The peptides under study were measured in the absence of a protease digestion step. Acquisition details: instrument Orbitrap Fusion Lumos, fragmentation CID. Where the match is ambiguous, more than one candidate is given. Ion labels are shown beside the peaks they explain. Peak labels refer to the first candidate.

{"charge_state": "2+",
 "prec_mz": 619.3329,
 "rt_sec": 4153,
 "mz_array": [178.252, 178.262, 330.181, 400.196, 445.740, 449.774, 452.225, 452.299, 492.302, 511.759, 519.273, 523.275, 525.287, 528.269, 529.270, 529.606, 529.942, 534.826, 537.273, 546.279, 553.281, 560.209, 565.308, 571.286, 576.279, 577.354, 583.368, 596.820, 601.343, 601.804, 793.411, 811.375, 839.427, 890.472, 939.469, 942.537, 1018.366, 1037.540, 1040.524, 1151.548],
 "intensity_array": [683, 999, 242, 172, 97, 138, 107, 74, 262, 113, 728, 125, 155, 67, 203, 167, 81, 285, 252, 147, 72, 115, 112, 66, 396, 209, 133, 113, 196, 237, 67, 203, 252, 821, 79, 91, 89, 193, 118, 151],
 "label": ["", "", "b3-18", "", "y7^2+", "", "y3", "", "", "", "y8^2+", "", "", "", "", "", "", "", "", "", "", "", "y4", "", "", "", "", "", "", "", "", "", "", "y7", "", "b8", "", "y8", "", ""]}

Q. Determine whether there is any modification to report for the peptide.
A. None to report.

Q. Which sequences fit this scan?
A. VTFPDIIRNY
Conf.: almost certain

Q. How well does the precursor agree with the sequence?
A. m/z calculated: 619.3324. Resulting error: +0.8 ppm.

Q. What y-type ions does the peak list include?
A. y3, y4, y7 and y8.

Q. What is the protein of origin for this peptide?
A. Signal transducer and activator of transcription 1-alpha/beta (STAT1, P42224), residues 642 to 651.

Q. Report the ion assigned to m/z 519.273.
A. The peak at m/z 519.273 is y8^2+: the last 8 residues (FPDIIRNY), charge 2+.